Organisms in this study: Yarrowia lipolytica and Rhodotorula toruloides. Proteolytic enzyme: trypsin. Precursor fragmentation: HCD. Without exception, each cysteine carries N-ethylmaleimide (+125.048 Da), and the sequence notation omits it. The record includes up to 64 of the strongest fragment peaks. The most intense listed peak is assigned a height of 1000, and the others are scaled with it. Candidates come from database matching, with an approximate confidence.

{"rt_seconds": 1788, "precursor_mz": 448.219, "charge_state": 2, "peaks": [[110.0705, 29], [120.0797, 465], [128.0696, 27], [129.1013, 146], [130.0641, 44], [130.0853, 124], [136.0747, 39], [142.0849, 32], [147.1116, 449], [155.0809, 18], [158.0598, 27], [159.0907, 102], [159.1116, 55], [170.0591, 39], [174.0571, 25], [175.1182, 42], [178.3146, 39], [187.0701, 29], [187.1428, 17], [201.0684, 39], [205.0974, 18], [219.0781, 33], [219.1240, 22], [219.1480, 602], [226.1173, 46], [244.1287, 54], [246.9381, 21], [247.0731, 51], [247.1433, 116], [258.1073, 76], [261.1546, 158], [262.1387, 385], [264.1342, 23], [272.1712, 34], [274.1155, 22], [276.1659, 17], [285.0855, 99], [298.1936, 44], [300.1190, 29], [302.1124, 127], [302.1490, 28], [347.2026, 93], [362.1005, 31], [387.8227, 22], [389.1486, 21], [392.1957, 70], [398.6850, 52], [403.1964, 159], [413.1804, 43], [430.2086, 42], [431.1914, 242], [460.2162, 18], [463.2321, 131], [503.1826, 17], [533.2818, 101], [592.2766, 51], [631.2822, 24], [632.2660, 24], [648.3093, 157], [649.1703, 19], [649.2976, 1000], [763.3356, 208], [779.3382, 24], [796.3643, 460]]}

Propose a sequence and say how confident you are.
VFGEAMNK (prob. 99%)

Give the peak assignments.
120.0797 -> F immonium; 129.1013 -> y1-H2O; 130.0853 -> y1-NH3; 147.1116 -> y1; 187.0701 -> int GE; 205.0974 -> int FG; 219.1480 -> a2; 244.1287 -> y2-NH3; 247.1433 -> b2; 258.1073 -> int GEA; 261.1546 -> y2; 389.1486 -> int GEAM; 392.1957 -> y3; 398.6850 -> y7++; 463.2321 -> y4; 592.2766 -> y5; 631.2822 -> y6-H2O; 632.2660 -> y6-NH3; 649.2976 -> y6; 779.3382 -> y7-NH3; 796.3643 -> y7
Likely co-fragmented peptide: MDDWATR, charge 2, m/z 447.69; its peaks: 175.1182 -> y1; 247.0731 -> b2; 276.1659 -> y2; 347.2026 -> y3; 362.1005 -> b3; 533.2818 -> y4; 648.3093 -> y5; 763.3356 -> y6